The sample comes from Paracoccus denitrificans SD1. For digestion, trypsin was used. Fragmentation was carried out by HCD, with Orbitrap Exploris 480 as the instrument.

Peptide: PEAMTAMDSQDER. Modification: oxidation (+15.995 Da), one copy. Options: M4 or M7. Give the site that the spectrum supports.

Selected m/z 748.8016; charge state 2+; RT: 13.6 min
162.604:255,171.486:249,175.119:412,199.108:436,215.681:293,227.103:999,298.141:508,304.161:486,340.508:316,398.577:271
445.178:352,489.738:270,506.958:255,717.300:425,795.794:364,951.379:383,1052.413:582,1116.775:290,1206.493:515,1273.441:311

b4 at 445.178, y8 at 951.379 and y9 at 1052.413: consistent with M4, not with M7. The residue carrying it is M4: PEAM(+15.99)TAMDSQDER.

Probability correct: 0.99
Explained peaks: 175.119 y1 +R, 304.161 y2 +E, 951.379 y8, 1052.413 y9 +T, 227.103 b2 +PE, 298.141 b3 +A, 445.178 b4 +M(+15.99), 199.108 a2